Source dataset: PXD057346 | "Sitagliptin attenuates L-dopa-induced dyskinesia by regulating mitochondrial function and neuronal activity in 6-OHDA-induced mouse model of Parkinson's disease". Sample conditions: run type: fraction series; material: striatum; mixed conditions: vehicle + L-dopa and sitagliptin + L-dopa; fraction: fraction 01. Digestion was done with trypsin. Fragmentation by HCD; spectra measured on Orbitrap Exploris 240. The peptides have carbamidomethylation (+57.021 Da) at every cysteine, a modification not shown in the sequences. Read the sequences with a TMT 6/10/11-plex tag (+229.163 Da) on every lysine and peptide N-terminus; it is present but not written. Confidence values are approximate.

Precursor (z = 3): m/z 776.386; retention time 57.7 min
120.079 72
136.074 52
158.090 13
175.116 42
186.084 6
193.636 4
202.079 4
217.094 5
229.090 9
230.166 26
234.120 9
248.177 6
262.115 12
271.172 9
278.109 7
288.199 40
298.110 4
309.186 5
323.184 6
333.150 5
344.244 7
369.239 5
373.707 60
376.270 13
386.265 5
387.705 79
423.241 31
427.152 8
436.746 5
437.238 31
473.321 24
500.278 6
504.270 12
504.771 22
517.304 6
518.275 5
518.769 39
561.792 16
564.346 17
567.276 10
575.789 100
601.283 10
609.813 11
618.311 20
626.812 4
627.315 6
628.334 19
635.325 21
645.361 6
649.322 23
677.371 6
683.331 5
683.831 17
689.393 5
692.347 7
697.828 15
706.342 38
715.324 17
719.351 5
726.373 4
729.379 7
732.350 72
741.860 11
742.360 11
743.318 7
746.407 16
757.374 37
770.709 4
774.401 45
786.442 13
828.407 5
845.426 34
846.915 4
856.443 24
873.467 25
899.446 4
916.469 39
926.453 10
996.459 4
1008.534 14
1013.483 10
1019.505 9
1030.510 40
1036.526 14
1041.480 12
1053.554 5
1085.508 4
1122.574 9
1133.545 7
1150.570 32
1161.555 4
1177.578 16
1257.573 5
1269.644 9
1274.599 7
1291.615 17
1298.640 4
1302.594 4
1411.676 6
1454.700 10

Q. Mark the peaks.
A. 175.116 [y1]; 288.199 [y2]; 504.270 [y4]; 618.311 [y5]; 732.350 [y6]; 916.469 [y8]; 1030.510 [y9]; 1177.578 [y10]; 1291.615 [y11]; 386.265 [b1]; 193.636 [b1²⁺]; 517.304 [b2]; 645.361 [b3]; 323.184 [b3²⁺]; 774.401 [b4]; 387.705 [b4²⁺]; 873.467 [b5]; 437.238 [b5²⁺]; 1036.526 [b6]; 518.769 [b6²⁺]; 1150.570 [b7]; 575.789 [b7²⁺]; 649.322 [b8²⁺]; 1411.676 [b9]; 706.342 [b9²⁺]; 741.860 [b10²⁺]; 158.090 [y1-NH3]; 271.172 [y2-NH3]; 601.283 [y5-NH3]; 715.324 [y6-NH3]; 828.407 [y7-NH3]; 899.446 [y8-NH3]; 1013.483 [y9-NH3]; 1274.599 [y11-NH3]; 500.278 [b2-NH3]; 628.334 [b3-NH3]; 757.374 [b4-NH3]; 856.443 [b5-NH3]; 1019.505 [b6-NH3]; 1133.545 [b7-NH3]; 567.276 [b7-NH3²⁺]; 697.828 [b9-NH3²⁺]; 846.915 [b12-NH3²⁺]; 746.407 [a4]; 1008.534 [a6]; 1122.574 [a7]; 770.709 [prec-NH3³⁺]; 186.084 [internal-NA]; 202.079 [internal-NS]; 229.090 [internal-NN]; 234.120 [internal-NF-CO]; 262.115 [internal-NF]; 278.109 [internal-YN]; 333.150 [internal-FNA]; 120.079 [Imm-F]; 136.074 [Imm-Y]; 230.166 [intact tag]; 742.360 [b10²⁺+i]

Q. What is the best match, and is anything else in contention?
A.
1. RMQEVYNFNAINNSEIR | 99%